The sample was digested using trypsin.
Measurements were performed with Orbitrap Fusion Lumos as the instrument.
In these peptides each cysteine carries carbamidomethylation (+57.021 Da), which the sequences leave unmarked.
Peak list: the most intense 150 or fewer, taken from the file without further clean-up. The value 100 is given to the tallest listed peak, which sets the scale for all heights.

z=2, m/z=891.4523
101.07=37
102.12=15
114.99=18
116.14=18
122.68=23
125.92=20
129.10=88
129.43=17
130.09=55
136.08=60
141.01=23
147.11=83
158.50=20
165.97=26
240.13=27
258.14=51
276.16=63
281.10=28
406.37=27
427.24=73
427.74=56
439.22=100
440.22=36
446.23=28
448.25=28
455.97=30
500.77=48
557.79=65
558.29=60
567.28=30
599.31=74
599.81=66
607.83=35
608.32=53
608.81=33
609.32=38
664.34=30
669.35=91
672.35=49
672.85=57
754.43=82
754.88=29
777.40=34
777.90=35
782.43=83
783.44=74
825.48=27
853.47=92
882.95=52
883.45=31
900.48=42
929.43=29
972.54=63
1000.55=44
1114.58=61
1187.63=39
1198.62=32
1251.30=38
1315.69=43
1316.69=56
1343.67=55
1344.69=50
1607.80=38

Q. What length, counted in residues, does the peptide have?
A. 14 residues.

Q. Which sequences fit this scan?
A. IDRFHLAFNTQYEK [99%]

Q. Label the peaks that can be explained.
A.
- y3, 439.22
- b7, 853.47
- b5, 669.35
- y1-H2O, 129.10
- b6, 782.43
- y1, 147.11
- a6, 754.43
- b6 iso1, 783.44
- b10-H2O++, 599.31
- b7++, 427.24
- b10-H2O++ iso1, 599.81
- b9++, 557.79
- a8, 972.54
- y2, 276.16
- b9, 1114.58
- immonium Y, 136.08
- b9++ iso1, 558.29
- b11++ iso1, 672.85
- a11 iso1, 1316.69
- b7++ iso1, 427.74
- b11, 1343.67
- y1-NH3, 130.09
- b10++, 608.32
- precursor-NH3++, 882.95
- y2-H2O, 258.14
- b11++, 672.35
- b8++, 500.77
- b8, 1000.55
- a11, 1315.69
- b10++ iso2, 609.32
- immonium Q, 101.07
- y12++ iso1, 777.90
- y12++, 777.40
- b10++ iso1, 608.81
- precursor-NH3++ iso1, 883.45
- y4, 567.28
- y7, 929.43

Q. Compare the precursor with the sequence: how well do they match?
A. That is an error of +0.2 ppm, since the calculated m/z is 891.4521.